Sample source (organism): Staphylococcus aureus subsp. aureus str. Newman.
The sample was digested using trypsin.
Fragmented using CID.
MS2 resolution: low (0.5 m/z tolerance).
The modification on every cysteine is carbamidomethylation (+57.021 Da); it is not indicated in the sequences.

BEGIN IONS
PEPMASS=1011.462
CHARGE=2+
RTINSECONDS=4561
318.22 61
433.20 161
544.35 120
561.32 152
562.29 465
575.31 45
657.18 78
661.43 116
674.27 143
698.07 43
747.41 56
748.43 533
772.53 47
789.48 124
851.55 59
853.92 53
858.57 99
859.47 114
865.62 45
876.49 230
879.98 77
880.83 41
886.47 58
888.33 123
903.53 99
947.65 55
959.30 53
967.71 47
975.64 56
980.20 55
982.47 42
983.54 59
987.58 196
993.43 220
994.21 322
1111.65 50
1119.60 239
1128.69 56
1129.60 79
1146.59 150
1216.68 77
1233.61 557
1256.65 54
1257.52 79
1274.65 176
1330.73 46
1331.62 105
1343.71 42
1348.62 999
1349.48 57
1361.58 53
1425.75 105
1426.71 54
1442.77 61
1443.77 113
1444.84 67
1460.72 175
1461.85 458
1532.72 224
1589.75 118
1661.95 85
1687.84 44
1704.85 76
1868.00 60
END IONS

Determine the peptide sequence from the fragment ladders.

The 2+ precursor at m/z 1011.462 corresponds to a neutral mass of 2020.909 Da.

Stepping through the y ions from the C-terminus, beginning from water plus a proton (19.018):
y2 318.22: +299.20 = a gap (could be L/I + W, in either order)
y3 433.20: +114.98 = D
y4 562.29: +129.09 = E
y5 661.43: +99.14 = V
y6 748.43: +87.00 = S
y7 876.49: +128.06 = K/Q
y9 1119.60: +243.11 = a gap (could be D + K/Q, or E + N, or G + W, or R + S, in either order)
y10 1233.61: +114.01 = N
y11 1348.62: +115.01 = D
y12 1461.85: +113.23 = L/I
y13 1532.72: +70.87 = A
y14 1661.95: +129.23 = E
Whole peptide (MH+) minus the last y ion: 359.97 = unidentified residues

b ions in order from the N-terminus, measured from a proton (1.007):
b? 561.32: +560.31 = unidentified residues
b? 674.27: +112.95 = L/I
b? 789.48: +115.21 = D
b? 903.53: +114.05 = N
b? 1146.59: +243.06 = a gap (could be D + K/Q, or E + N, or G + W, or R + S, in either order)
b? 1274.65: +128.06 = K/Q
b? 1361.58: +86.93 = S
b? 1460.72: +99.14 = V
b? 1589.75: +129.03 = E
b? 1704.85: +115.10 = D
b? 1868.00: +163.15 = Y
MH+ minus water minus the last b ion: 135.91 = unidentified residues

Together the steps give [359.97]EALDN[243.06](K/Q)SVEDY[135.91], with each open stretch written as its mass. Each L may be isoleucine.

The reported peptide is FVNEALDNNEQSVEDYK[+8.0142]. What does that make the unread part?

FVN accounts for the 359.97 gap (calc. 360.180).
NE accounts for the 243.06 gap (calc. 243.086).
K[+8.0142] accounts for the 135.91 gap (calc. 136.109).
Total: 2020.911 Da calculated, 2020.909 Da from the precursor.

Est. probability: 99%
Peak identities:
y11: 1348.62
y10: 1233.61
y6: 748.43
y4: 562.29
y12: 1461.85
y9: 1119.60
y7: 876.49
y13: 1532.72
y8-H2O: 987.58
b11: 1274.65
b13: 1460.72
y3: 433.20
b5: 561.32
b10: 1146.59
b6: 674.27
b7: 789.48
y15 2+: 888.33
b5-NH3 or y4-H2O: 544.35
b14: 1589.75
y5: 661.43
y7-NH3: 859.47
b13-NH3 or y12-H2O: 1443.77
y11-NH3: 1331.62
b8: 903.53
y7-H2O: 858.57
y14: 1661.95
b11-NH3: 1257.52
b10-NH3: 1129.60
y10-NH3: 1216.68
b15: 1704.85
y2: 318.22
b13-H2O: 1442.77
b16: 1868.00
b8-NH3: 886.47
y11 isotope: 1349.48
b10-H2O: 1128.69
b11-H2O: 1256.65
b12: 1361.58
b7-NH3: 772.53
y11-H2O: 1330.73
b15-NH3: 1687.84
b12-H2O: 1343.71